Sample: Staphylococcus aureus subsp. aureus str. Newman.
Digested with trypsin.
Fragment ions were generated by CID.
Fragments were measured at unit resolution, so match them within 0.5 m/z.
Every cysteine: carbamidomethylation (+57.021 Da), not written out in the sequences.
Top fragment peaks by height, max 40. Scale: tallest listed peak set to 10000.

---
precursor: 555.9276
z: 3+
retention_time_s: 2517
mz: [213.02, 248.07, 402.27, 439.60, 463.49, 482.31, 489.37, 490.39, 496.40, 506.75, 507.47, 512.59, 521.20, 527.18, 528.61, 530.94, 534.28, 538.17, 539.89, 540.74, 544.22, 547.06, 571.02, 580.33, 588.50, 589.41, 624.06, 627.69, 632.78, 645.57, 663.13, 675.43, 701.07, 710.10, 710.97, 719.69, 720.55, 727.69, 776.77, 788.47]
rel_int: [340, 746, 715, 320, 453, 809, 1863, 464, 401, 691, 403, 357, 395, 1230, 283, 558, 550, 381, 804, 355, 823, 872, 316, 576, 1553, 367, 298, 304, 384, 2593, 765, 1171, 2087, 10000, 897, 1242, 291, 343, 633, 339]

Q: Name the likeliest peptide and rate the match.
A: {"SCENYSHISVSGGLR": 0.99}

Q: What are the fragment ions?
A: 248.07 [b2] | 402.27 [y4] | 463.49 [y9++] | 489.37 [y5] | 490.39 [y5 M+1] | 496.40 [b8++] | 506.75 [y10++] | 527.18 [y14+++] | 539.89 [b9++] | 588.50 [y11++ or y6] | 632.78 [b11++] | 645.57 [y12++] | 675.43 [y7] | 701.07 [y13-H2O++] | 710.10 [y13++] | 788.47 [y8]